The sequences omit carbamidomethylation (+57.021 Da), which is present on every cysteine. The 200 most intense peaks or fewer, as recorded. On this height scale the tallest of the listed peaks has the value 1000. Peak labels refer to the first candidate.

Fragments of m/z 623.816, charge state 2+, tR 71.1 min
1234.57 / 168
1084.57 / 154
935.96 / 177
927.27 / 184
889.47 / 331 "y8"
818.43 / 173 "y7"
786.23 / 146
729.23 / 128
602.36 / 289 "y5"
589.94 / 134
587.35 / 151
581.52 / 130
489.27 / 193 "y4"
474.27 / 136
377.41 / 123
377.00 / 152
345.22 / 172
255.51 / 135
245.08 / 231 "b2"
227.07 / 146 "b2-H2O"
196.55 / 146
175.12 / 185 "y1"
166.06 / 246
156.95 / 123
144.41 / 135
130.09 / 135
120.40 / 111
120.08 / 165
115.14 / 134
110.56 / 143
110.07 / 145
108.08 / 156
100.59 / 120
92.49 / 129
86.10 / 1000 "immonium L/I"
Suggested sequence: EDIATDISLNR, 0.99
Matched intensity: 39%
Cleavages seen: 6 of 10
Protein: Vitellogenin domain-containing protein (apobb.1, A0A671W882)
Protein positions: 172-182
Precursor neutral mass: 1245.617 Da
Residues whose order the peaks leave open: E1-D2, T5-D6, S8-N10

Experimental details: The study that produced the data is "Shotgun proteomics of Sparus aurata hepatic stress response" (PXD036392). The sample was prepared from Sparus aurata. The sample: material: liver; trial: net handling; time: 45 days. The proteins were cleaved with trypsin. Recorded on Q Exactive.